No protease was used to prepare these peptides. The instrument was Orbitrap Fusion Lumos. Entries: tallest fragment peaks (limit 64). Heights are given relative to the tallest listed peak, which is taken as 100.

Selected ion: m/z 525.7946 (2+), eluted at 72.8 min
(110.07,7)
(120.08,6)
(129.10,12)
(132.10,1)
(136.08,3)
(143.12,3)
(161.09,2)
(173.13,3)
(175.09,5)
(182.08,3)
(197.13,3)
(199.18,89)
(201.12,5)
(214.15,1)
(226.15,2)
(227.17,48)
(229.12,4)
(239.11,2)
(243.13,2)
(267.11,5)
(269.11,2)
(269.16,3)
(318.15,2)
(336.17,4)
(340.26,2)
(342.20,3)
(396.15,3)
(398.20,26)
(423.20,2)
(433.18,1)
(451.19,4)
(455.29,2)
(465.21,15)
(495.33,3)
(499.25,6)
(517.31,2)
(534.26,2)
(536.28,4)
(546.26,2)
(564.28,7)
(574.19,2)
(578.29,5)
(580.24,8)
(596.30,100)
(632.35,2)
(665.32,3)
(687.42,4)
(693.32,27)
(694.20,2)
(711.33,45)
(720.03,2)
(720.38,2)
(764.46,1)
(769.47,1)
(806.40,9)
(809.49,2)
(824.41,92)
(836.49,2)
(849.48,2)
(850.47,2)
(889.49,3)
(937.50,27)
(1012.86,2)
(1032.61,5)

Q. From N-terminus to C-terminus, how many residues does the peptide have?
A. The peptide is 9 residues long.

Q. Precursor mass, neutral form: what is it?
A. 1049.575 Da; that is (m/z − 1.00728) times 2.

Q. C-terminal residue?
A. Leucine or isoleucine, i.e. L/I.

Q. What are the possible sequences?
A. LLLDPTHEL
Estimated probability: 0.99
Also possible: none

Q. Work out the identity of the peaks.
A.
ion	m/z
imm. H	110.07
y1	132.10
a2	199.18
int(LD-28)	201.12
b2	227.17
int(LD)	229.12
int(TH)	239.11
y2-18	243.13
int(HE)	267.11
int(PTH-18)	318.15
int(PTH)	336.17
b3	340.26
int(LLD)	342.20
y3	398.20
int(DPTH)	451.19
b4	455.29
int(PTHE)	465.21
y4	499.25
y5-18	578.29
y5	596.30
y6-18	693.32
y6	711.33
y7-18	806.40
y7	824.41
y8	937.50

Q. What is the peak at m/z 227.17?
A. The peak at m/z 227.17 comes from b2, that is, the first 2 residues (LL), charge 1+.

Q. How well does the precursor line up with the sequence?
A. Computed m/z 525.7951, giving -1.0 ppm error.

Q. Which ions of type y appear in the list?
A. y1, y3, y4, y5, y6, y7 and y8.

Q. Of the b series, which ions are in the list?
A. b2, b3 and b4.